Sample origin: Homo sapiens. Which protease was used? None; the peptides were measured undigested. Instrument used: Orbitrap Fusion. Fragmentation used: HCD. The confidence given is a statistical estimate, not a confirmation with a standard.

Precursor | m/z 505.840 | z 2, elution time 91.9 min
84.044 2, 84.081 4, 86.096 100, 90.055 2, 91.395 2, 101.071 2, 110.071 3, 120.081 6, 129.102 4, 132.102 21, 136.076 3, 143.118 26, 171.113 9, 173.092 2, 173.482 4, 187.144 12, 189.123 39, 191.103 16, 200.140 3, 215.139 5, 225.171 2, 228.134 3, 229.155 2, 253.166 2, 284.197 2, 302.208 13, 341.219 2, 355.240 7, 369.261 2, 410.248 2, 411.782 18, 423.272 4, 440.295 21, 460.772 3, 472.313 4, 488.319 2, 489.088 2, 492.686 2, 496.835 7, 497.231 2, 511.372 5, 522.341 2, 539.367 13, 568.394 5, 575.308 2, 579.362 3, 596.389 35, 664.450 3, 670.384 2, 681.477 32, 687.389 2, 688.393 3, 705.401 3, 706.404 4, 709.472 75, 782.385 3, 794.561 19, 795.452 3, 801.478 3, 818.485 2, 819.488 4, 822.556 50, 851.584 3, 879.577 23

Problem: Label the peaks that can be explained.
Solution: 86.096 imm(L/I); 709.472 b7; 822.556 b8; 189.123 y2; 596.389 b6; 681.477 a7; 879.577 b9; 132.102 y1; 440.295 b4; 794.561 a8; 411.782 b8²⁺; 302.208 y3; 539.367 b5; 171.113 y2-H2O; 355.240 b7²⁺; 496.835 prec-H2O²⁺; 511.372 a5; 568.394 a6; 472.313 y5; 423.272 b4-NH3; 579.362 b6-NH3; 851.584 a9; 228.134 AVG internal; 284.197 y3-H2O; 369.261 b3; 253.166 b2-NH3; 522.341 b5-NH3; 341.219 AVGL internal

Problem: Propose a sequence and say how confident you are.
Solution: RLVAVGLLGI
Estimated confidence: near certain
Close rivals: none close